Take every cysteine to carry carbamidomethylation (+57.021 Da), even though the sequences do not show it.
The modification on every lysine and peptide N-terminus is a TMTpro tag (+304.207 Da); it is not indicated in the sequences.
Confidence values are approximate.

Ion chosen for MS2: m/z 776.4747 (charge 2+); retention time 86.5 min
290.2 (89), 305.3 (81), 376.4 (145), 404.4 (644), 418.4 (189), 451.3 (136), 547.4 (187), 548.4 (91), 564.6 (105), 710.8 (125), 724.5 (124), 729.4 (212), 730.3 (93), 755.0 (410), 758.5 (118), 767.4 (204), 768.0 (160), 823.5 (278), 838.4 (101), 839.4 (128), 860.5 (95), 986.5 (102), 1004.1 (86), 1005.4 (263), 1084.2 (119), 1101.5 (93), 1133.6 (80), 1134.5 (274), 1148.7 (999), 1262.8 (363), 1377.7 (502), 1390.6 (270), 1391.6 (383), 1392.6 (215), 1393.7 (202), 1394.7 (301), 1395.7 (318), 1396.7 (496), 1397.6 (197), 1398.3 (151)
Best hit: VPLDVCLK, probability 0.99
Formula: C58[13C]14H124N12[15N]4O18S; Error: -0.2 ppm; Cleavages seen: 4 of 7; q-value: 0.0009; Protein: Transcription initiation factor TFIID subunit 6 (TAF6, P49848); Protein positions: 125-132; Organism: Homo sapiens; Observed mass: 1550.935 Da
Explained peaks: a1+ = 376.4 | b1+ = 404.4 | y1+ = 451.3 | y2-NH3+ = 547.4 | y2-NH3+ iso1 = 548.4 | y3+ = 724.5 | b4+ = 729.4 | b4+ iso1 = 730.3 | precursor-H2O++ = 767.4 | y4+ = 823.5 | b7+ = 1101.5 | y7+ = 1148.7

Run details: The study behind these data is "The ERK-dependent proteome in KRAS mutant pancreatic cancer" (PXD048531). Species sampled: Homo sapiens. Conditions of this sample: material: cultured cells; health: pancreatic ductal adenocarcinoma (KRAS mutant); extract: total peptides (global proteome); multiplexed conditions: SCH772984 1 uM vs vehicle (DMSO), 1 h and 24 h; fraction: 16. Proteins were proteolysed with trypsin. Fragmentation by CID; spectra measured on Orbitrap Fusion Lumos. Fragment m/z values are accurate only to about 0.5.